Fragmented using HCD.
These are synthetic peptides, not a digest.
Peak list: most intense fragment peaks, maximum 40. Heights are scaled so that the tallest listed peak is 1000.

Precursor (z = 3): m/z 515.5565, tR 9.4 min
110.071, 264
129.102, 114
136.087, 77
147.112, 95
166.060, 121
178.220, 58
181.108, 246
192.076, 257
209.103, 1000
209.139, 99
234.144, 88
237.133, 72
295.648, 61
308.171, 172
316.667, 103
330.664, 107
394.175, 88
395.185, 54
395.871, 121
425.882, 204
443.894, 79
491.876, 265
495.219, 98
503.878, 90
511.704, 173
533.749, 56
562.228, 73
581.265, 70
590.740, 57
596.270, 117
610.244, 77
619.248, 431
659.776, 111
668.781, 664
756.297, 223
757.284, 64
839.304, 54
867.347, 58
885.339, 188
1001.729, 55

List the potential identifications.
AHVGGTHEC(cam)TTC(cam)SK
Match probability: 0.99
Also possible: -

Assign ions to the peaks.
147.112 (y1); 234.144 (y2); 394.175 (y3); 495.219 (y4); 596.270 (y5); 756.297 (y6); 885.339 (y7); 511.704 (y8++); 562.228 (y9++); 590.740 (y10++); 619.248 (y11++); 668.781 (y12++); 491.876 (y13+++); 209.103 (b2); 308.171 (b3); 330.664 (b7++); 395.185 (b8++); 129.102 (y1-H2O); 610.244 (y11-H2O++); 659.776 (y12-H2O++); 181.108 (a2); 209.139 (int HV-CO); 237.133 (int HV); 110.071 (H immonium)